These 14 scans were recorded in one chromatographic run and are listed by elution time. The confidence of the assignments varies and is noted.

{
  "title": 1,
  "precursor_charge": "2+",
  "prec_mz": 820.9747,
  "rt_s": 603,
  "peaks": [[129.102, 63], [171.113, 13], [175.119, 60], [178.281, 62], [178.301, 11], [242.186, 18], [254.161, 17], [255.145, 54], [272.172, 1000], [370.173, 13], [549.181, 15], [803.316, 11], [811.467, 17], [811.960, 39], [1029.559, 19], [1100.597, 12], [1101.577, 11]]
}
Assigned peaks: 129.102 (y1-H2O); 811.960 (precursor-NH3²⁺); 1029.559 (y9); 811.467 (precursor-H2O²⁺); 171.113 (b2); 1100.597 (y10)
Peptide call: AVLKQAPDNEISVKK via the M+1 peak
Probability correct: 60%
Precursor neutral mass: 1639.935 Da (M+1 peak)

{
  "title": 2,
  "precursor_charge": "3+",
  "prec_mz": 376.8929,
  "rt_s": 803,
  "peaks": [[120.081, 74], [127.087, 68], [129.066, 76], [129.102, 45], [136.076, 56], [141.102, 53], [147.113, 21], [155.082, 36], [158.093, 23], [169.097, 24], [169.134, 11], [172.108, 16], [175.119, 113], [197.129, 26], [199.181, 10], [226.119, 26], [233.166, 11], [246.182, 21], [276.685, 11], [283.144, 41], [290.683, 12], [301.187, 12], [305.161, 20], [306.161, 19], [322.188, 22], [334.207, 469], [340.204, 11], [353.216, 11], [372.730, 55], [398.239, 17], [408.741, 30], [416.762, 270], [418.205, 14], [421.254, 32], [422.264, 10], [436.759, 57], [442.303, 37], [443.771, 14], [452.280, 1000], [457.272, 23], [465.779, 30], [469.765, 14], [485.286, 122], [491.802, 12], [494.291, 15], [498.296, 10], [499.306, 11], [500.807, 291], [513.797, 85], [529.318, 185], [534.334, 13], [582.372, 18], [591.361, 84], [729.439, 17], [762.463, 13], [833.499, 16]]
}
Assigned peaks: 452.280 (y8²⁺); 334.207 (y9³⁺); 500.807 (y9²⁺); 416.762 (y7²⁺); 529.318 (y10²⁺); 175.119 (y1); 591.361 (y5); 129.066 (b2); 120.081 (F immonium); 127.087 (internal GP-CO); 141.102 (internal PA-CO); 155.082 (internal GP); 421.254 (y3); 226.119 (b3); 169.097 (internal PA); 158.093 (y1-NH3); 322.188 (y2); 305.161 (y2-NH3); 443.771 (y8-NH3²⁺); 353.216 (y10³⁺)
Peptide call: AGPAGR(+28.03)GLVFR
Probability correct: 90%
Formula: C51H85N17O12; Matched intensity: 75%; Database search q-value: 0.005; Organism: Mus musculus; Precursor neutral mass: 1127.657 Da; Order taken from the database: G5-R6, G7-L8

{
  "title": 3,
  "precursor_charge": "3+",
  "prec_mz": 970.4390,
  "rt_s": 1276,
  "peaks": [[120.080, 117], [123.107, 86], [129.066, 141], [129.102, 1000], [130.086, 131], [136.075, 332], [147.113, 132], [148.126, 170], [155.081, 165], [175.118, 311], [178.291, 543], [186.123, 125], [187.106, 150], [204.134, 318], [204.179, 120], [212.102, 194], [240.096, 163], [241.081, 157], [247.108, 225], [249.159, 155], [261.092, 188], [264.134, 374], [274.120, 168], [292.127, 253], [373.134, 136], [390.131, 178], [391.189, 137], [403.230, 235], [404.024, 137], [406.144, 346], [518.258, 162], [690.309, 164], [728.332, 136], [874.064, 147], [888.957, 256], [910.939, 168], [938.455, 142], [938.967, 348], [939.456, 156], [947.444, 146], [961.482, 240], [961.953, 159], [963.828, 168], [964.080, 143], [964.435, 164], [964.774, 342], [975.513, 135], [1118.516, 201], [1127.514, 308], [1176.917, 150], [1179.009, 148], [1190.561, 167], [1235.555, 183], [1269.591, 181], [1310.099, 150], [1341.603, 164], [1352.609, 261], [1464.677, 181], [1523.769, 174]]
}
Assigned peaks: 129.102 (y1-H2O); 264.134 (a2); 406.144 (b3-NH3); 136.075 (Y immonium); 204.134 (y2); 1352.609 (b22²⁺); 292.127 (b2); 403.230 (y4); 1118.516 (y10-NH3); 1464.677 (y13); 390.131 (internal MEE); 274.120 (b2-H2O); 910.939 (y16²⁺); 518.258 (y5); 187.106 (y2-NH3); 964.080 (precursor-NH3³⁺); 373.134 (internal EEN); 975.513 (y9); 147.113 (y1); 130.086 (y1-NH3); 186.123 (y2-H2O)
Peptide call: QYMEEENYDKIISEC(+57.02)SKEIDAQGK via the M+2 peak
Probability correct: 85%
Formula: C122H191N31O47S2; Matched intensity: 42%; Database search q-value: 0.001; Precursor neutral mass: 2908.295 Da (M+2 peak); Order taken from the database: Q1-Y2, M3-Y8, D9-I11, I12-C15, S16-I19, A21-Q22

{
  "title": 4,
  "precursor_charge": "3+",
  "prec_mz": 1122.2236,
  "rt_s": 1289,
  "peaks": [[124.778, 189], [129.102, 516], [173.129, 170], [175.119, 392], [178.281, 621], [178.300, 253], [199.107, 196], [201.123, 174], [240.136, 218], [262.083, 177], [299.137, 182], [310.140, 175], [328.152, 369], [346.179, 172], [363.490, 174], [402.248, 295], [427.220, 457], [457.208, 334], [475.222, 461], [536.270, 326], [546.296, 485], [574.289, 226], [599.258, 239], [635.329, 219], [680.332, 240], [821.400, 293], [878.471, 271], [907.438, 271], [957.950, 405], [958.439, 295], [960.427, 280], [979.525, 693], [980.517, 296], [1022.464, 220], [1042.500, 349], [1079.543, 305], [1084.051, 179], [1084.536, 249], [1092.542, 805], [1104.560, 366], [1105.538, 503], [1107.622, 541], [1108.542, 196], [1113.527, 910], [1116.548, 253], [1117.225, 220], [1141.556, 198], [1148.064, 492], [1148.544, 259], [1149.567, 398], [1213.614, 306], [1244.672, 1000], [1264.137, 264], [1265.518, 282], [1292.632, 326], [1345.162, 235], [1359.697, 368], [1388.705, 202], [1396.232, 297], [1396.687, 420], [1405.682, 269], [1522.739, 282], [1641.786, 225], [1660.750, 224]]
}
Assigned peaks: 1092.542 (y10); 129.102 (y1-H2O); 1148.064 (y22-NH3²⁺); 546.296 (a5); 475.222 (b4); 427.220 (internal PTEV); 1149.567 (y11); 328.152 (internal PTE); 457.208 (b4-H2O); 536.270 (y5); 821.400 (y15²⁺); 1405.682 (y13); 1345.162 (y25²⁺); 574.289 (b5); 1641.786 (y15); 635.329 (y6); 310.140 (internal PTE-H2O); 346.179 (b3)
Peptide call: FPTEVTYTLQPSATSVHVQQGPQTMVSSSQK via the M+1 peak
Probability correct: 85%
Formula: C146H231N39O50S; Matched intensity: 30%; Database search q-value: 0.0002; Organism: Mus musculus; Precursor neutral mass: 3363.649 Da (M+1 peak); Order taken from the database: F1-T3, Y7-V16, H17-V18, P22-M25, S27-K31

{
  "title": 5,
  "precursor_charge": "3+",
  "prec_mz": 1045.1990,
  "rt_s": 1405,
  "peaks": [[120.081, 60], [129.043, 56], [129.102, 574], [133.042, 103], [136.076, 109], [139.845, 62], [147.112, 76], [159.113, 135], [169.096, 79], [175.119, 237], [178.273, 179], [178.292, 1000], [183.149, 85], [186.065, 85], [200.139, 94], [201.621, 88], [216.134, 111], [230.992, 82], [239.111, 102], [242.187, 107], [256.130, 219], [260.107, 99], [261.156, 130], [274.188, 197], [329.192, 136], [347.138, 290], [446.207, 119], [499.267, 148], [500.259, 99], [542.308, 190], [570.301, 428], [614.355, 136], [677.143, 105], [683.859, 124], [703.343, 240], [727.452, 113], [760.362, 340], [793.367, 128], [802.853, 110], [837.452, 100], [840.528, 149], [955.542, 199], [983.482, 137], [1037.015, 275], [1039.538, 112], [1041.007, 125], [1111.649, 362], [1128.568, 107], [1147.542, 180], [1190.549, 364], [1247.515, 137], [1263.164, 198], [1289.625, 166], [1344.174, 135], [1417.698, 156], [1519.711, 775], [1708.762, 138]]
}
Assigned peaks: 1111.649 (y11); 347.138 (b3); 175.119 (y1); 256.130 (internal TPG); 955.542 (y9); 840.528 (y8); 329.192 (y3); 614.355 (y6); 159.113 (a2); 1344.174 (y26²⁺); 446.207 (b4); 727.452 (y7); 136.076 (Y immonium); 133.042 (C(cam) immonium); 169.096 (b2-H2O)
Peptide call: SVC(+57.02)VYGGGDRDGQIQDVSKGVDIIIATPGR via the M+1 peak
Probability correct: 90%
Formula: C132H218N40O46S; Matched intensity: 24%; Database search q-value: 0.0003; Organism: Mus musculus; Precursor neutral mass: 3132.575 Da (M+1 peak); Order taken from the database: S1-C3, Y5-K19, G20-V21, I25-T27, P28-G29

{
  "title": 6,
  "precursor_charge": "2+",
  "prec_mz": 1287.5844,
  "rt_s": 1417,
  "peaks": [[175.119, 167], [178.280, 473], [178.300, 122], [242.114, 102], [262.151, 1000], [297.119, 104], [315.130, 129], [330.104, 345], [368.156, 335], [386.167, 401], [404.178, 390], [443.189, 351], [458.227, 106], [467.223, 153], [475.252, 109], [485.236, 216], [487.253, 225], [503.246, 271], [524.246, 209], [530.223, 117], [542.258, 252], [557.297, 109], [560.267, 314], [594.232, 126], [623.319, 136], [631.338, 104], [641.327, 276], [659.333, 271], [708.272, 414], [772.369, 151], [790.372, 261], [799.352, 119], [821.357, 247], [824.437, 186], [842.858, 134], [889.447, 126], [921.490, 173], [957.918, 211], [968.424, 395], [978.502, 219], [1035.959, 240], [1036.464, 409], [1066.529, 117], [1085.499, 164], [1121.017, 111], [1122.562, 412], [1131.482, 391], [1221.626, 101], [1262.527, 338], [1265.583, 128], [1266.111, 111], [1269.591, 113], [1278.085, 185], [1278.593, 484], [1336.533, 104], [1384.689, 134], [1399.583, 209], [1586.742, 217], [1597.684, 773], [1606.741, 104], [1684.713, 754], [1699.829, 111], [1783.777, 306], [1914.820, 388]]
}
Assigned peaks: 262.151 (y2); 1597.684 (y13); 1684.713 (y14); 1278.593 (precursor-H2O²⁺ 13C); 708.272 (y6); 1036.464 (y18²⁺ 13C); 386.167 (b5-H2O); 968.424 (y8); 1131.482 (y9); 404.178 (b5); 1914.820 (y16); 1262.527 (y10); 560.267 (b7); 1783.777 (y15); 641.327 (b8-H2O); 503.246 (b6); 659.333 (b8); 790.372 (b9); 542.258 (b7-H2O); 821.357 (y7); 1035.959 (y18²⁺); 485.236 (b6-H2O); 957.918 (y16²⁺); 1399.583 (y11); 1278.085 (precursor-H2O²⁺); 175.119 (y1); 1085.499 (y19²⁺); 772.369 (b9-H2O); 842.858 (y14²⁺); 315.130 (b4-H2O); 594.232 (y5); 889.447 (b10); 799.352 (y13²⁺); 1121.017 (y20²⁺); 475.252 (a6); 631.338 (a8)
Peptide call: SGSTAVGVMVSPTHMYFINC(+57.02)GDSR via the M+1 peak
Probability correct: 99%
Formula: C108H169N31O36S3; Matched intensity: 68%; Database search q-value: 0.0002; Organism: Mus musculus; Precursor neutral mass: 2573.154 Da (M+1 peak); Order taken from the database: S1-T4, P12-T13, C20-D22

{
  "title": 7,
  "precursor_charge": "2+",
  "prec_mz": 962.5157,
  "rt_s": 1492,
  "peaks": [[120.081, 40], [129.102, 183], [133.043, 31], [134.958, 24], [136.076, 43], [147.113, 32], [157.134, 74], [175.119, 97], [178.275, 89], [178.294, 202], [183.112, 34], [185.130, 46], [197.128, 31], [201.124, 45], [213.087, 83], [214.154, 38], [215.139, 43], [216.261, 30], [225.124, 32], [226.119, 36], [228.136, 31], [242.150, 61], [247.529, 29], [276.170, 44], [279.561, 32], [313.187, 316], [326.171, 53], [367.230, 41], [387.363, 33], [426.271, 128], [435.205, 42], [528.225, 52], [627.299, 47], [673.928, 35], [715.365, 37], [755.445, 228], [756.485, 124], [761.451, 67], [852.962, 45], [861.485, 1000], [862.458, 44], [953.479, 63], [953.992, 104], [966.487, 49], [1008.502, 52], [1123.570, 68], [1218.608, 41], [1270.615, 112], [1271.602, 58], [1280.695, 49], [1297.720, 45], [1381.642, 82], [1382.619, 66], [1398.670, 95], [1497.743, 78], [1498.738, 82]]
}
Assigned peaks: 313.187 (b3); 129.102 (y1-H2O); 426.271 (b4); 1270.615 (y10); 1398.670 (y11); 1498.738 (y12 13C); 1381.642 (y11-NH3); 1497.743 (y12); 157.134 (a2); 761.451 (y6); 627.299 (y10-NH3²⁺); 185.130 (b2); 120.081 (F immonium); 147.113 (y1); 133.043 (C(cam) immonium)
Peptide call: ALQLVQFDC(+57.02)SPELFKK via the M+1 peak
Probability correct: 90%
Formula: C88H139N21O25S; Matched intensity: 30%; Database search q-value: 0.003; Organism: Mus musculus; Precursor neutral mass: 1923.017 Da (M+1 peak); Order taken from the database: A1-L2, F7-S10, P11-K15

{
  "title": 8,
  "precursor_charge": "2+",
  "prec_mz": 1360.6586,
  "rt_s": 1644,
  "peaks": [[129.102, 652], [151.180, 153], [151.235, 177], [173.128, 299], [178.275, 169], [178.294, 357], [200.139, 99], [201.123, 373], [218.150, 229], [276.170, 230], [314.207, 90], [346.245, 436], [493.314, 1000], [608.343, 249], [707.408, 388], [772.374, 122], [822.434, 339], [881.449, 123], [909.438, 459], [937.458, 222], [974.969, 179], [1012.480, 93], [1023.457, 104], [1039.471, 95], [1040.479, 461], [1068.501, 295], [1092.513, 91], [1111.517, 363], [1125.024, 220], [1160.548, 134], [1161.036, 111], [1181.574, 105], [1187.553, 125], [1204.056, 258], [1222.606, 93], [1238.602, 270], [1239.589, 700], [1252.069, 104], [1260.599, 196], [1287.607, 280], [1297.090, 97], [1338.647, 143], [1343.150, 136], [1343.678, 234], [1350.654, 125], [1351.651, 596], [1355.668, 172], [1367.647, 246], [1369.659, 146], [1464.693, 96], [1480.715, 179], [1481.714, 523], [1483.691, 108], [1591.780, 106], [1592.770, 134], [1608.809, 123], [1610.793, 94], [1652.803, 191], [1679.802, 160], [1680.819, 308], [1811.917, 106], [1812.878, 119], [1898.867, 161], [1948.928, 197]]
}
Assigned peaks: 493.314 (y4); 129.102 (y1-H2O); 1351.651 (precursor-H2O²⁺); 1040.479 (b10); 909.438 (b9); 346.245 (y3); 707.408 (y6); 201.123 (b2); 1111.517 (b11); 822.434 (y7); 1680.819 (y15); 173.128 (a2); 1068.501 (y9); 1287.607 (b24²⁺); 1238.602 (y11); 1204.056 (y22²⁺); 608.343 (y5); 1367.647 (y12); 276.170 (internal FK); 218.150 (y2); 937.458 (y8); 1125.024 (y20²⁺); 1948.928 (y17); 1260.599 (y23²⁺); 1652.803 (b16); 974.969 (y17²⁺); 1480.715 (y13); 1898.867 (b18); 1160.548 (y21²⁺); 1592.770 (y14-NH3); 881.449 (a9); 772.374 (b8); 1591.780 (y14-H2O); 1181.574 (y10); 1252.069 (b23²⁺); 1023.457 (b10-NH3); 200.139 (y2-H2O); 1464.693 (b14-H2O); 314.207 (b3)
Peptide call: TVLSANADHMAQ(+0.98)IEGLMDDVDFKAK
Probability correct: 50%
Also possible: TVLSANADHMAQIEGLMDDVDFKAK via the M+1 peak (40%)
A deamidated peptide is hard to tell from a heavier isotope of the unmodified one.
Organism: Mus musculus; Precursor neutral mass: 2719.303 Da

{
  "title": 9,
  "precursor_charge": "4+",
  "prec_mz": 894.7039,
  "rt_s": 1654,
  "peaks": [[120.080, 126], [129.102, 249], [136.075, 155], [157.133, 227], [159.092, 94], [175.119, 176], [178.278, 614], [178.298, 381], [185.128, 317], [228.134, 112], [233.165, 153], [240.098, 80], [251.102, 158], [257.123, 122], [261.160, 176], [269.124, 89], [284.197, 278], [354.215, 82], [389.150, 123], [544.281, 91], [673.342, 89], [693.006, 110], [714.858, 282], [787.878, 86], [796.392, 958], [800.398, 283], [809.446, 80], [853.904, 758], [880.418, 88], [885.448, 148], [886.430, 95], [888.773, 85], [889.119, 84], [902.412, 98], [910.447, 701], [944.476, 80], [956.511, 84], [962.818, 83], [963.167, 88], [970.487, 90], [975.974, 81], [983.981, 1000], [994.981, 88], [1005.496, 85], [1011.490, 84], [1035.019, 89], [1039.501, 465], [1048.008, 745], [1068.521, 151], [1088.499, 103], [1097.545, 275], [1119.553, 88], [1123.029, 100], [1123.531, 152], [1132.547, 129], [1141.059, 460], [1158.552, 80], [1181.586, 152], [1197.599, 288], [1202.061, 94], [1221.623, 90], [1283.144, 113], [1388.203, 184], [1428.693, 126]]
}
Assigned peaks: 983.981 (y17²⁺); 796.392 (y14²⁺); 853.904 (y15²⁺); 1048.008 (y18²⁺); 910.447 (y16²⁺); 1039.501 (y18-NH3²⁺); 1141.059 (y20²⁺); 185.128 (b2); 1197.599 (y21²⁺); 800.398 (b7); 714.858 (y13²⁺); 284.197 (b3); 1097.545 (y19²⁺); 157.133 (a2); 1388.203 (y25²⁺); 175.119 (y1); 261.160 (internal FI); 136.075 (Y immonium); 233.165 (internal FI-CO); 1181.586 (b11); 1068.521 (b10); 1132.547 (y20-NH3²⁺); 120.080 (F immonium); 389.150 (internal MEQ); 257.123 (internal QQ); 228.134 (internal VQ); 544.281 (b5); 269.124 (internal PNG); 880.418 (b8-NH3); 787.878 (y14-NH3²⁺); 1011.490 (b9)
Peptide call: ALVMEQQPNGLLSVQFIDYGNMSVVHTNRTGR via the M+1 peak
Probability correct: 99%
Formula: C154H248N46O48S2; Matched intensity: 69%; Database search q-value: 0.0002; Organism: Mus musculus; Precursor neutral mass: 3574.786 Da (M+1 peak); Order taken from the database: A1-L2, M4-E5, P8-N9, G20-G31

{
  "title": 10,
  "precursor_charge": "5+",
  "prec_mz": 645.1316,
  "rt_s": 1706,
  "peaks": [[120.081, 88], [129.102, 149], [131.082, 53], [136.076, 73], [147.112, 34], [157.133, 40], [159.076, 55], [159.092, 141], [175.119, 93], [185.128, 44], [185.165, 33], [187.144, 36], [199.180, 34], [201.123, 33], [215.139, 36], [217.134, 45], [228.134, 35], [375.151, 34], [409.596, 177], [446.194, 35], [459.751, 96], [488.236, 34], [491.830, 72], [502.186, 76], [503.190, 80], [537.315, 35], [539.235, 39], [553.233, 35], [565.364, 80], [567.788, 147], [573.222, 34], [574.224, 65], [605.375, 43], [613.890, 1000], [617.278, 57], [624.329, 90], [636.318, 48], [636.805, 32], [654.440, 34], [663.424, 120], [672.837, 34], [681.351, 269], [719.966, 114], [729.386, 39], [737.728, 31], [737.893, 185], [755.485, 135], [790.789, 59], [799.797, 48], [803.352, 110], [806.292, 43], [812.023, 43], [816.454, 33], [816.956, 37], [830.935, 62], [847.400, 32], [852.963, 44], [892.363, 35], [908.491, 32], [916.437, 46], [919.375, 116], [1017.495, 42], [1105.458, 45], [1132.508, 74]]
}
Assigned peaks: 613.890 (y10²⁺); 409.596 (y10³⁺); 755.485 (y13²⁺); 663.424 (y11²⁺); 719.966 (y12²⁺); 175.119 (y1); 120.081 (F immonium); 565.364 (y9²⁺); 491.830 (y8²⁺); 790.789 (b14-H2O²⁺); 159.076 (internal SA); 131.082 (internal SA-CO); 799.797 (b14²⁺); 185.128 (internal AL); 605.375 (y10-NH3²⁺); 812.023 (y14²⁺); 157.133 (internal AL-CO); 654.440 (y5); 201.123 (internal SI)
Peptide call: DGNC(+57.02)TDC(+57.02)IKDC(+57.02)TSALALVPFSIKPLLRR via the M+1 peak
Probability correct: 90%
Formula: C137H230N40O43S3; Matched intensity: 45%; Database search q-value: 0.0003; Organism: Mus musculus; Precursor neutral mass: 3220.622 Da (M+1 peak); Order taken from the database: D1-A14, S21-K23, P24-R27

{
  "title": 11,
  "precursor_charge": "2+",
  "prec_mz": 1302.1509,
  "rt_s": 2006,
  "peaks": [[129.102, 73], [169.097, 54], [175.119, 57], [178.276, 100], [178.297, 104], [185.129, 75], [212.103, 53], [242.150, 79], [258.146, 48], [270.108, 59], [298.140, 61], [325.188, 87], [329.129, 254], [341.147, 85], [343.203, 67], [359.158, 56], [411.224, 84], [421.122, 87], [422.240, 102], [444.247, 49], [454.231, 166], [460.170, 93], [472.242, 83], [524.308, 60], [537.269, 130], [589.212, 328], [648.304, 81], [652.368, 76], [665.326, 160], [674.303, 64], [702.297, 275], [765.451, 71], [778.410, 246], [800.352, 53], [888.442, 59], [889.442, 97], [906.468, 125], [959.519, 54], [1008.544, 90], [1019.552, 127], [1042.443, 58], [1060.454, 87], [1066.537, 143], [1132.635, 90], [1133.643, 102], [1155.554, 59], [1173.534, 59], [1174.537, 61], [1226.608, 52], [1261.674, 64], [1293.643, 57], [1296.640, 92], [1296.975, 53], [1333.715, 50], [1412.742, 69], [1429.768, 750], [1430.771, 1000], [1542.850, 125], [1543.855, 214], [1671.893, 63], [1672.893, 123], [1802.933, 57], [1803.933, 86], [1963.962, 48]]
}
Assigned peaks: 1430.771 (y12 13C); 1429.768 (y12); 589.212 (internal PAC(+57.02)ME); 702.297 (internal PAC(+57.02)MEL); 329.129 (internal PAC(+57.02)); 778.410 (y6); 1543.855 (y13 13C); 454.231 (b5-H2O); 665.326 (y5); 537.269 (y4); 1019.552 (y8); 906.468 (y7); 1542.850 (y13); 1672.893 (y14 13C); 1133.643 (y9 13C); 422.240 (y3); 889.442 (y7-NH3); 460.170 (internal PAC(+57.02)M); 1132.635 (y9); 325.188 (b4-H2O); 421.122 (internal C(+57.02)ME); 1060.454 (b10); 1803.933 (y15 13C); 411.224 (internal ELPA); 472.242 (b5); 648.304 (y5-NH3); 242.150 (b3); 652.368 (internal PAELLQ); 185.129 (b2); 129.102 (y1-H2O); 1412.742 (y12-NH3); 343.203 (b4); 1261.674 (y10); 1671.893 (y14); 298.140 (internal EPA); 1174.537 (b11 13C); 524.308 (internal PAELL); 1173.534 (b11); 1042.443 (b10-H2O); 1802.933 (y15); 359.158 (internal AGTE); 169.097 (internal PA); 800.352 (b8); 444.247 (a5); 258.146 (y2-NH3)
Peptide call: LAGTEPAC(+57.02)MELPAELLQLQDFQK via the M+1 peak
Probability correct: 99%
Formula: C114H184N28O37S2; Matched intensity: 82%; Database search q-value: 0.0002; Organism: Mus musculus; Precursor neutral mass: 2602.287 Da (M+1 peak); Order taken from the database: L1-A2, P6-C8, P12-A13, F21-K23

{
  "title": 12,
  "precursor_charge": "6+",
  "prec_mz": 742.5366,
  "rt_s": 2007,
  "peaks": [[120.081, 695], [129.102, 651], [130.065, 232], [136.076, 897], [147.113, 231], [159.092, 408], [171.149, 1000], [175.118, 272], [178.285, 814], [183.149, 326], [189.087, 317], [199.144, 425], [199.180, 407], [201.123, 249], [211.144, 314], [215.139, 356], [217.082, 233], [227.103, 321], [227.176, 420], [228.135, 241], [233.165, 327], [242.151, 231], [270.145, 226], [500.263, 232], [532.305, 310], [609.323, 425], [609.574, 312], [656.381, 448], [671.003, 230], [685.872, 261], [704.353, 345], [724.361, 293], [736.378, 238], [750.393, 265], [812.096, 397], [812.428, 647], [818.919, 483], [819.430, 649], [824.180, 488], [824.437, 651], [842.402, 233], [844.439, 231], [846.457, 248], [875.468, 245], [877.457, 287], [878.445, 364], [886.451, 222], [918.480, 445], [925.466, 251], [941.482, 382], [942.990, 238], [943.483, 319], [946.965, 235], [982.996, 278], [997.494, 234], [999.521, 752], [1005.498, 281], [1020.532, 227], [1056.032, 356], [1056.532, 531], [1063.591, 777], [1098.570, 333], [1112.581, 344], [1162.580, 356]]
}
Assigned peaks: 1063.591 (y9-H2O); 120.081 (F immonium); 812.428 (y21³⁺ 13C); 1056.532 (y18²⁺ 13C); 818.919 (y14²⁺); 812.096 (y21³⁺); 1056.032 (y18²⁺); 704.353 (y18³⁺); 1112.581 (y19²⁺); 1005.498 (y17²⁺); 175.118 (y1); 750.393 (y13²⁺); 685.872 (y12²⁺); 875.468 (y15²⁺); 228.135 (y6³⁺)
Peptide call: MAVQFELEDLNMRPDPEPLLTEMIHEAAFRENTVGLHR via the M+1 peak
Probability correct: 90%
Formula: C194H306N54O60S3; Matched intensity: 25%; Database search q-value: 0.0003; Organism: Mus musculus; Precursor neutral mass: 4449.176 Da (M+1 peak); Order taken from the database: M1-E17, P18-L19, E22-M23, A27-N32, T33-H37

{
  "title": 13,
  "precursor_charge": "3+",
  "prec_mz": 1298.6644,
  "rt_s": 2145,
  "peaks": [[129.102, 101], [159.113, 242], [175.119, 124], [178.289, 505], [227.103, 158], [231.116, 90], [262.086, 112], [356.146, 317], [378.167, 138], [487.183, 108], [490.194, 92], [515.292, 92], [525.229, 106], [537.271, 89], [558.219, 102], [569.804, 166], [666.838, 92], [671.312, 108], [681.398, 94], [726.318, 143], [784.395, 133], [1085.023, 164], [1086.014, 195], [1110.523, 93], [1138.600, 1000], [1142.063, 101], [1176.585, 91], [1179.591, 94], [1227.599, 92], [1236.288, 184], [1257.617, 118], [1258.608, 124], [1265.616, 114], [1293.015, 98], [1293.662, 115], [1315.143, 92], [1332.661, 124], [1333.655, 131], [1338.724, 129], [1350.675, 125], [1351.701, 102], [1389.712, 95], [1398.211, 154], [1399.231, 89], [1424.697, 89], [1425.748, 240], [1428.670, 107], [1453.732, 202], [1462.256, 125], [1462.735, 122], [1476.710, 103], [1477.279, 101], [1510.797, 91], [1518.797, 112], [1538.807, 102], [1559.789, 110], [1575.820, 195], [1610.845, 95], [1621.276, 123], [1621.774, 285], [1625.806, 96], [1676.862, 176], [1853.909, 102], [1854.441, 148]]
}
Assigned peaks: 1138.600 (y10); 356.146 (internal PEE); 159.113 (a2); 1425.748 (y13); 1453.732 (y26-NH3²⁺); 1236.288 (y33³⁺); 569.804 (y10²⁺); 1398.211 (y25²⁺); 726.318 (b7-H2O); 1338.724 (y12); 1462.256 (y26²⁺); 1518.797 (y27²⁺); 487.183 (internal PEEM); 558.219 (internal PEEMA); 1853.909 (y33²⁺); 1538.807 (y14); 129.102 (y1-H2O); 1389.712 (y25-NH3²⁺); 1610.845 (y29²⁺); 681.398 (y6)
Peptide call: SVPEEMALLQSLERLDLSNNDISSLPC(+57.02)SLGNLHLK via the M+1 peak
Probability correct: 75%
Also possible: SVPEEMALLQ(+0.98)SLERLDLSNNDISSLPC(+57.02)SLGNLHLK (10%)
A deamidated peptide is hard to tell from a heavier isotope of the unmodified one.
Organism: Mus musculus; Precursor neutral mass: 3892.971 Da (M+1 peak)

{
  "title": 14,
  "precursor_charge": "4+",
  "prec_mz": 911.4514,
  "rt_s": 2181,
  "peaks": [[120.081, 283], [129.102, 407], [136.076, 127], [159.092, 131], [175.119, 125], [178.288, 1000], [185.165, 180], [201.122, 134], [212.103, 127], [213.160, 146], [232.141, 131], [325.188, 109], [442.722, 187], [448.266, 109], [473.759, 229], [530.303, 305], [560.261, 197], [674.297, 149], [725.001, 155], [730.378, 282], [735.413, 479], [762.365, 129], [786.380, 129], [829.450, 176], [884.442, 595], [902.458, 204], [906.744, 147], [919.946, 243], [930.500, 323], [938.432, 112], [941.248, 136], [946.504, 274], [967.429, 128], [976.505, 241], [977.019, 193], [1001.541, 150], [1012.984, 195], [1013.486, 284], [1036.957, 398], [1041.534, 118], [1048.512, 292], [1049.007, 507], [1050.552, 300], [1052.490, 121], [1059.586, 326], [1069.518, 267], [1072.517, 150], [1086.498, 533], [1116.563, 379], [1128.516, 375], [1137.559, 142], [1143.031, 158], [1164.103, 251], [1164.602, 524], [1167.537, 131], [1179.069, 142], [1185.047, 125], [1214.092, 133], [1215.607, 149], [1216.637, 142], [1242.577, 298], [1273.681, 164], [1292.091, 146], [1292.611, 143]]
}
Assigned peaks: 1049.007 (y19²⁺ 13C); 735.413 (b7); 129.102 (y1-H2O); 1116.563 (b21²⁺); 1128.516 (y20²⁺); 1059.586 (b10); 530.303 (b10²⁺); 1050.552 (b20-NH3²⁺); 1242.577 (y22²⁺); 1048.512 (y19²⁺); 1013.486 (y18²⁺ 13C); 946.504 (b9); 919.946 (y16²⁺); 473.759 (b9²⁺); 902.458 (b17²⁺); 1012.984 (y18²⁺); 185.165 (a2); 1273.681 (b12); 1292.091 (y23²⁺); 213.160 (b2); 1167.537 (y10); 159.092 (W immonium); 967.429 (y8); 1185.047 (y21²⁺); 325.188 (internal PNL); 448.266 (y4)
Peptide call: IVSGHLQPNLVDLC(+57.02)ASVAELDDKSISDMWAMVK via the M+1 peak
Probability correct: 90%
Formula: C158H257N41O51S3; Matched intensity: 43%; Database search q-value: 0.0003; Organism: Mus musculus; Precursor neutral mass: 3641.776 Da (M+1 peak); Order taken from the database: I1-V2, S3-Q7, P8-N9, S16-V17, A18-D21, D22-K23, S24-I25, S26-W29, A30-K33

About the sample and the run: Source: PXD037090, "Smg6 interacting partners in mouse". Origin (species): Mus musculus. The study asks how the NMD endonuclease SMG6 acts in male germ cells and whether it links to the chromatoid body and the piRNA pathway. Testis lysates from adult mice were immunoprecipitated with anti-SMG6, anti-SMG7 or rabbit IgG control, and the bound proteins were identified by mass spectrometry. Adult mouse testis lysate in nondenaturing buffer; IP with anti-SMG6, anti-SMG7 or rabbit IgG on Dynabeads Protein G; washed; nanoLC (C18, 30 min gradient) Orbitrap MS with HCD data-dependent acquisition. Sample conditions: material: chromatoid body from testis; genotype: control (Smg6 floxed, Ngn3-Cre negative); extract: DDX4 immunoprecipitation (chromatoid body isolation). Proteins were cut into peptides with trypsin. Precursors were fragmented using HCD; instrument: LTQ Orbitrap Elite.